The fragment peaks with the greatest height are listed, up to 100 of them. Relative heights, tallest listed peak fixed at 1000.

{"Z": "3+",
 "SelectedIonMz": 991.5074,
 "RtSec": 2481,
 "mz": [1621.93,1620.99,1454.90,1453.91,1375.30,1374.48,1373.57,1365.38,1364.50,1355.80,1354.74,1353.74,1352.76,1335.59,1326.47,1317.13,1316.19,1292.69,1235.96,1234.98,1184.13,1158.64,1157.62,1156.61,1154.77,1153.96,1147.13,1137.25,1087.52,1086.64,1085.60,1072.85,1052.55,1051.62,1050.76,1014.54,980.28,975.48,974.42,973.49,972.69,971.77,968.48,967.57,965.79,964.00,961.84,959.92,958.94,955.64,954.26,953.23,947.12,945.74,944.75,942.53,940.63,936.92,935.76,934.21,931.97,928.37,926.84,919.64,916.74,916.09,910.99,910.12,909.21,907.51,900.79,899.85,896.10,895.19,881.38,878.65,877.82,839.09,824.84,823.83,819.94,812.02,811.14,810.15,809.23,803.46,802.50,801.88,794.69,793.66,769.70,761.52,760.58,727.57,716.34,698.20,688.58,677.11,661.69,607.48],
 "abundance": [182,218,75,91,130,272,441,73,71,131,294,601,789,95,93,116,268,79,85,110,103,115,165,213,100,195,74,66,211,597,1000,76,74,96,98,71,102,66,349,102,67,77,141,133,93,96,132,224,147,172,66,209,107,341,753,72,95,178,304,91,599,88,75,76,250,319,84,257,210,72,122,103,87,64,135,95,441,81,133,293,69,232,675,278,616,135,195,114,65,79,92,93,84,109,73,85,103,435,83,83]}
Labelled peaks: 677.11 is y13++; 727.57 is y14++; 760.58 is b15++ or b7-H2O; 761.52 is b7-NH3; 802.50 is y7; 811.14 is b16++; 877.82 is y17++; 907.51 is b8; 909.21 is b18++; 916.09 is y27+++; 935.76 is b19-H2O++; 944.75 is b19++; 961.84 is y19++; 1050.76 is b21++; 1085.60 is y10; 1086.64 is y10 isotope; 1156.61 is y11; 1157.62 is y11 isotope; 1234.98 is b25++; 1292.69 is a13; 1352.76 is y13; 1353.74 is y13 isotope; 1365.38 is b27++; 1373.57 is y27++; 1453.91 is y14; 1454.90 is y14 isotope; 1620.99 is b16; 1621.93 is b16 isotope
Hits: {"VQPVEKPEGSPATQATPVAPDAPSITC(cam)PK": 0.90}
Mods: carbamidomethylation on C27
Organism: Rattus norvegicus

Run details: Derived from Rattus norvegicus. Conditions of this sample: material: neonatal rat cardiomyocytes, membrane protein fraction. The proteins had been digested by trypsin. The instrument was Orbitrap Fusion Lumos. Fragments were measured at unit resolution, so match them within 0.5 m/z.